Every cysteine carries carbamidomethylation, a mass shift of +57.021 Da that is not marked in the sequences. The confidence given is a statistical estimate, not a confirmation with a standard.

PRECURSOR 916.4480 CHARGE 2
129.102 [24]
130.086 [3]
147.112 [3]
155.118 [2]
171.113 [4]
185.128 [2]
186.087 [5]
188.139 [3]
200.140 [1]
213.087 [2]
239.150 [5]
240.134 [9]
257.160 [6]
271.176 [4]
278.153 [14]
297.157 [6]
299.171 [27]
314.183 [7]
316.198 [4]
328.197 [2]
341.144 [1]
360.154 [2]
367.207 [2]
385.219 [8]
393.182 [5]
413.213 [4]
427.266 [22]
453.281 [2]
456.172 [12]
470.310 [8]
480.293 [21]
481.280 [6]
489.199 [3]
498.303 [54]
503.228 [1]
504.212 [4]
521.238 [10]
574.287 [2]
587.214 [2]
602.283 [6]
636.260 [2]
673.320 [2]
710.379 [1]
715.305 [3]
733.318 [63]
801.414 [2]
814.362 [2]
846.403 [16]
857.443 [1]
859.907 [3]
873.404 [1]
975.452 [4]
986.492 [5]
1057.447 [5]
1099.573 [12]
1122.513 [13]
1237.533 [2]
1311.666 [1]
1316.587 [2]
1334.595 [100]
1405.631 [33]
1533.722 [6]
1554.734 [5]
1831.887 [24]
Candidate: IGQKAPDFELPDQDMK, 0.99
Monoisotopic mass: 1830.8822 Da
Intensity explained: 92%
Cleavages seen: 15 of 15
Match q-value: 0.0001
Source protein: Alkyl hydroperoxide reductase (NVIE_013750, A0A060HG58)
Residues: 20-35
Species: Nitrososphaera viennensis
Peak assignments:
129.102 [24] [y1-18]
130.086 [3] [y1-17]
147.112 [3] [y1]
155.118 [2] [?]
171.113 [4] [b2]
185.128 [2] [?]
186.087 [5] [int(GQ)]
188.139 [3] [?]
200.140 [1] [int(KA)]
213.087 [2] [int(PD)]
239.150 [5] [?]
240.134 [9] [?]
257.160 [6] [int(QK)]
271.176 [4] [a3]
278.153 [14] [y2]
297.157 [6] [?]
299.171 [27] [b3]
314.183 [7] [int(GQK)]
316.198 [4] [?]
328.197 [2] [int(QKA)]
341.144 [1] [int(PDQ)]
360.154 [2] [int(PDF)]
367.207 [2] [?]
385.219 [8] [int(GQKA)]
393.182 [5] [y3]
413.213 [4] [?]
427.266 [22] [b4]
453.281 [2] [?]
456.172 [12] [int(PDQD)]
470.310 [8] [a5]
480.293 [21] [b5-18]
481.280 [6] [b5-17]
489.199 [3] [int(PDFE)]
498.303 [54] [b5]
503.228 [1] [y4-18]
504.212 [4] [y4-17]
521.238 [10] [y4]
574.287 [2] [?]
587.214 [2] [int(PDQDM)]
602.283 [6] [int(PDFEL)]
636.260 [2] [y5]
673.320 [2] [?]
710.379 [1] [b7]
715.305 [3] [y6-18]
733.318 [63] [y6]
801.414 [2] [?]
814.362 [2] [?]
846.403 [16] [y7]
857.443 [1] [b8]
859.907 [3] [y15^2]
873.404 [1] [?]
975.452 [4] [y8]
986.492 [5] [b9]
1057.447 [5] [?]
1099.573 [12] [b10]
1122.513 [13] [y9]
1237.533 [2] [y10]
1311.666 [1] [b12]
1316.587 [2] [y11-18]
1334.595 [100] [y11]
1405.631 [33] [y12]
1533.722 [6] [y13]
1554.734 [5] [b14]
1831.887 [24] [p]

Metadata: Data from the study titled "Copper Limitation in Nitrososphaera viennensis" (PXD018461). The biological material was derived from Nitrososphaera viennensis EN76. Sample conditions: strain: EN76; material: cells; treatment: copper limitation (TETA chelator); time: 13 days; extract: TRIzol protein extract. Cleavage enzyme: trypsin. Source instrument: Q Exactive Plus. Note that fragments of known charge are reported as if singly charged.